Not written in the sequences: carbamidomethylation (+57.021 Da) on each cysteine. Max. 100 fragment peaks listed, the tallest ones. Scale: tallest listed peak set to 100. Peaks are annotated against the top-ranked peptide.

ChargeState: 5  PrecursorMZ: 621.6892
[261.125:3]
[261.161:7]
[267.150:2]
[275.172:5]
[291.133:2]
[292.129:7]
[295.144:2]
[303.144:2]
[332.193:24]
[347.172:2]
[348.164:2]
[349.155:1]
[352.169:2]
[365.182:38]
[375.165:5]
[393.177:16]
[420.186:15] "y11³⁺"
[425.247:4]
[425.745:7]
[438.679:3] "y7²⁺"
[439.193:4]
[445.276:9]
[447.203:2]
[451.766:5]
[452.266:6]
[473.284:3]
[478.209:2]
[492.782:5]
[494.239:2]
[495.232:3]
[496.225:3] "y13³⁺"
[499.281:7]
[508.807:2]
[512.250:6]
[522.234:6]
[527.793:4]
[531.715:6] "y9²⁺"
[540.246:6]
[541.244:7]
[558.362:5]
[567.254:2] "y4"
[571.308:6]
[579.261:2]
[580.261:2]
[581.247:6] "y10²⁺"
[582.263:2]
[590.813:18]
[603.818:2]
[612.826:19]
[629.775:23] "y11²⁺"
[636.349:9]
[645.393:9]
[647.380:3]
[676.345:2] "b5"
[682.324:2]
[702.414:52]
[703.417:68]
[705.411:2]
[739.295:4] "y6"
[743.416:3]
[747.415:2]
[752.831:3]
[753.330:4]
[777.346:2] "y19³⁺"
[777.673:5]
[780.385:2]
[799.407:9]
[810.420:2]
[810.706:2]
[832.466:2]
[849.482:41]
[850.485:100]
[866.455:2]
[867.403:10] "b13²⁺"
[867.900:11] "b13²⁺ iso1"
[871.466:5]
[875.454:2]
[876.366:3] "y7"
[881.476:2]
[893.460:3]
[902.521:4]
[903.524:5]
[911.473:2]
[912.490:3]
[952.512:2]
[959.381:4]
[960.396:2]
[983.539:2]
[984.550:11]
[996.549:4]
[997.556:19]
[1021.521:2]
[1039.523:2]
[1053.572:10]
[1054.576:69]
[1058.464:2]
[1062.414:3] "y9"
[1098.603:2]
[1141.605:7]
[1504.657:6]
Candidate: TKPYWVYDRFDFDIPVGEHGDNYDR
Confidence: 0.90
Chemical formula: C143H194N36O43
Calculated mass: 3103.4100 Da
Backbone bonds with an ion: 10 of 24
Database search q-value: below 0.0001
Order taken from the database: T1-W5, Y7-F12, G17-E18, G20-D21, N22-R25
Probably mixed in: TSGFFGSLLGAGK (2+), giving y3 275.172; y4 332.193; b4 393.177; y5 445.276; b5 540.246; y6 558.362; y7 645.393; y8 702.414; y9 849.482; y10 996.549; y11 1053.572

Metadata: Sample source (organism): Myxococcus xanthus. The sample: material: cells; treatment: biotin 100 µM and cephalexin 35 µg/ml; time: 4 h; medium: 1% CTT liquid medium; extract: streptavidin enrichment of biotinylated proteins, on-bead tryptic digest. For digestion, trypsin was used. The peptide ions were fragmented by HCD; the mass spectrometer was Orbitrap Exploris 480.